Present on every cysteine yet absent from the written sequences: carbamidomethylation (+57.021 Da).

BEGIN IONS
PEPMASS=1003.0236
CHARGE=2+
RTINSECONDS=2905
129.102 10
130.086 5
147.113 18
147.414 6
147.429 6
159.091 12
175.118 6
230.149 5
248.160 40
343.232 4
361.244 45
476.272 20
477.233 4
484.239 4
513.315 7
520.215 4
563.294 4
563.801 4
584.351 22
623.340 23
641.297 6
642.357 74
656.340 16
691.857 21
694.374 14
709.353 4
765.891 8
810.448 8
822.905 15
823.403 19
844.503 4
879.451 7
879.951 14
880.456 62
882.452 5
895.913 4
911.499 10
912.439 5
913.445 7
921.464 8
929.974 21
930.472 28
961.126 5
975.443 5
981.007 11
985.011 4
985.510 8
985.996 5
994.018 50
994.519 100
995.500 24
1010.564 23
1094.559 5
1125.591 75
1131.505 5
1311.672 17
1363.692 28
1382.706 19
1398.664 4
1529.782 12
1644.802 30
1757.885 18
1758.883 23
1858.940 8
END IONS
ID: RVSGLEPATVDWAFDLTK
Confidence in the match: 99%
Monoisotopic mass: 2004.0316 Da
Mass error: +0.5 ppm
Bonds covered: 12 of 17
Order not fixed by the main ion series: R1-L5, P7-A8
Fragment matches: y1-H2O = 129.10, y1-NH3 = 130.09, y1 = 147.11, imm W = 159.09, y2-H2O = 230.15, y2 = 248.16, y3-H2O = 343.23, y3 = 361.24, y4 = 476.27, FDLT internal = 477.23, PATVD internal = 484.24, b5 = 513.32, b11^2 = 563.29, b11^2 13C = 563.80, y5 = 623.34, b6 = 642.36, b12^2 = 656.34, b13^2 = 691.86, y6 = 694.37, b8 = 810.45, b15^2 = 822.91, y15-NH3^2 = 823.40, b16^2 = 879.45, b16^2 13C = 879.95, y7 = 880.46, b9 = 911.50, b17-NH3^2 = 921.46, b17^2 = 929.97, b17^2 13C = 930.47, precursor-H2O^2 = 994.02, precursor-NH3^2 = 994.52, b10 = 1010.56, y9 = 1094.56, b11 = 1125.59, b12 = 1311.67, y12 = 1363.69, b13 = 1382.71, b14 = 1529.78, b15 = 1644.80, b16 = 1757.89, b16 13C = 1758.88, b17 = 1858.94

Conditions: Fragmentation | HCD. Origin: chemical peptide synthesis.